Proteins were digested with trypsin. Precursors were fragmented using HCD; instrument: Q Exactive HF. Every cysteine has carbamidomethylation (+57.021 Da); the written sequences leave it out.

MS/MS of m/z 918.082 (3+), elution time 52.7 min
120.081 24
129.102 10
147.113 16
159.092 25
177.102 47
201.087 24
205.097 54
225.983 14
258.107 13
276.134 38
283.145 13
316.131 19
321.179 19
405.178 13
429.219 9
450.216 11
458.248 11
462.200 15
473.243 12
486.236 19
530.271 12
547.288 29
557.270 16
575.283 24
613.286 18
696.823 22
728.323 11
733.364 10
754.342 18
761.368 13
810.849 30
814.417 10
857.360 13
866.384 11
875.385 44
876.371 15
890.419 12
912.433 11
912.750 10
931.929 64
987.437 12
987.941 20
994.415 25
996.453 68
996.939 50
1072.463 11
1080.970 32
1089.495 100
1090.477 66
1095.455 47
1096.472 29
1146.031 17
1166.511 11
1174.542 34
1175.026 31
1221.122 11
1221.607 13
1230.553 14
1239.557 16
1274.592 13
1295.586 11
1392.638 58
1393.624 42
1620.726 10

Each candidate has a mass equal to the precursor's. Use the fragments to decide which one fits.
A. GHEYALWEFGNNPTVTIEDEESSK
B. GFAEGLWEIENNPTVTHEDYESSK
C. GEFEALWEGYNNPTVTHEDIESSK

The peptide is GFAEGLWEIENNPTVTHEDYESSK (B). Matched b and y ions: 3 for A, 27 for B and 4 for C.

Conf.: almost certain, 99%
Fragment ions: imm. F at 120.081; y1-H2O+ at 129.102; y1+ at 147.113; imm. W at 159.092; a2+ at 177.102; internal AE at 201.087; b2+ at 205.097; b3+ at 276.134; internal WE at 316.131; y3+ at 321.179; b4+ at 405.178; y4+ at 450.216; b5+ at 462.200; internal EGLW at 486.236; a6+ at 547.288; b6-H2O+ at 557.270; b6+ at 575.283; y5+ at 613.286; y12++ at 696.823; y6+ at 728.323; b7+ at 761.368; y14++ at 810.849; y7+ at 857.360; y15-H2O++ at 866.384; y15++ at 875.385; b8+ at 890.419; y16++ at 931.929; y17-H2O++ at 987.437; y17-NH3++ at 987.941; y8+ at 994.415; y17++ at 996.453; y18-NH3++ at 1080.970; y18++ at 1089.495; y9+ at 1095.455; y19++ at 1146.031; y20++ at 1174.542; y21-NH3++ at 1230.553; y22++ at 1274.592; y11+ at 1295.586; y12+ at 1392.638; y14+ at 1620.726